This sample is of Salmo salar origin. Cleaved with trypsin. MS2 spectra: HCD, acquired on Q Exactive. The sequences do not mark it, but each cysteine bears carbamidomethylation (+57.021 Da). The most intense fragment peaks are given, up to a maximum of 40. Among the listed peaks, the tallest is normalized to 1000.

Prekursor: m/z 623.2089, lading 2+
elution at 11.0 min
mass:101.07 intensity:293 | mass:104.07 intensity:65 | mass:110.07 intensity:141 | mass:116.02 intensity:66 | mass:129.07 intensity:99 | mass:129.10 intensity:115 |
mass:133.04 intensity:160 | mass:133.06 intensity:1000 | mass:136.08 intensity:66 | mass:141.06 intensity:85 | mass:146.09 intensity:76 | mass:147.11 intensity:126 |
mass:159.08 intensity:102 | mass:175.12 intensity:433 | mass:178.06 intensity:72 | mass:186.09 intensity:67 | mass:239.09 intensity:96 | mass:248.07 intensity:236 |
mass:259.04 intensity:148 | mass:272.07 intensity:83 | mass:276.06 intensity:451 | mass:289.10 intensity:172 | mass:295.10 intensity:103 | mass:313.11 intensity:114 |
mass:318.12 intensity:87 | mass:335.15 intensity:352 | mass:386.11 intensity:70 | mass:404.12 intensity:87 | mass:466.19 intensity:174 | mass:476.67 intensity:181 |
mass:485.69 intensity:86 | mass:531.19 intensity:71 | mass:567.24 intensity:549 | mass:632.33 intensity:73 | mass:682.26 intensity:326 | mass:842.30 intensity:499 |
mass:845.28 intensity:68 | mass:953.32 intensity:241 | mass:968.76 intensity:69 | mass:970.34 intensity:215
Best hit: DCQCDTMCR (confidence 99%)
PTMs: only the fixed ones | Chemical formula: C43H72N16O19S4 | Theoretical neutral mass: 1244.4042 Da | Error: -0.8 ppm | Share of listed intensity explained: 58% | Bond coverage: 7 of 8 | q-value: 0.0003 | Measured neutral mass: 1244.403 Da | Order not shown by the fragments: D1-C2
Annotation: 101.07 -> imm(Q); 133.04 -> imm(C(cam)); 175.12 -> y1; 248.07 -> a2; 276.06 -> b2; 289.10 -> CQ internal; 318.12 -> y2-NH3; 335.15 -> y2; 386.11 -> b3-H2O; 404.12 -> b3; 466.19 -> y3; 476.67 -> y7-H2O++; 485.69 -> y7++; 567.24 -> y4; 682.26 -> y5; 842.30 -> y6; 953.32 -> y7-NH3